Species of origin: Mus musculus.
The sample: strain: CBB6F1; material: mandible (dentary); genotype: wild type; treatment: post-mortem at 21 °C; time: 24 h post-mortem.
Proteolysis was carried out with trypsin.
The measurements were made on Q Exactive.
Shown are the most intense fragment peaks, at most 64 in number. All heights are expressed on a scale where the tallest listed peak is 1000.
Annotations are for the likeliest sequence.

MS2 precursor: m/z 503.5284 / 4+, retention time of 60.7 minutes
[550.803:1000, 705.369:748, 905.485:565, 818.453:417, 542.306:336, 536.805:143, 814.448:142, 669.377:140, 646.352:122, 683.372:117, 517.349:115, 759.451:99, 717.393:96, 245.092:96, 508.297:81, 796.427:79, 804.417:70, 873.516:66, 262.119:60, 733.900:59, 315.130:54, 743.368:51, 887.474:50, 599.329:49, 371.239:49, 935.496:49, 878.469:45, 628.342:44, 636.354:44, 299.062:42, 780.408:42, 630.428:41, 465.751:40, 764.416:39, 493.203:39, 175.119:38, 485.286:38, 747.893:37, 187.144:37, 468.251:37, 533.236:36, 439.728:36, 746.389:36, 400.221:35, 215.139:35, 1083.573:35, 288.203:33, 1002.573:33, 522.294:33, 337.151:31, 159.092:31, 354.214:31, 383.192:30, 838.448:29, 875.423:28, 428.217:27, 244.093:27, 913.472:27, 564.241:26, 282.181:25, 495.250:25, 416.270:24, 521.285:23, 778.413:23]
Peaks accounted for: 175.119 y1; 315.130 int AEN; 416.270 y3; 465.751 b8 2+; 522.294 b9 2+; 550.803 b10 2+; 599.329 b11 2+; 628.342 y5-H2O; 646.352 y5; 683.372 b13 2+; 717.393 y6; 747.893 b14 2+; 778.413 y14 2+; 796.427 y7-H2O; 814.448 y7; 878.469 y16 2+; 913.472 b8-NH3; 1083.573 b10-NH3
Best match: VRAENRFGIGPPAETIQR
Estimated confidence: almost certain, 99%
Molecular formula: C87H143N29O26; Calculated monoisotopic mass: 2010.0759 Da; Error: +4.3 ppm; Matched intensity: 33%; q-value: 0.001; From protein: Titin (Ttn, A2ASS6); Position in protein: 17774-17791; Protein's organism: Mus musculus; Residues whose order the peaks leave open: V1-R2, A3-E4, N5-G8, I16-Q17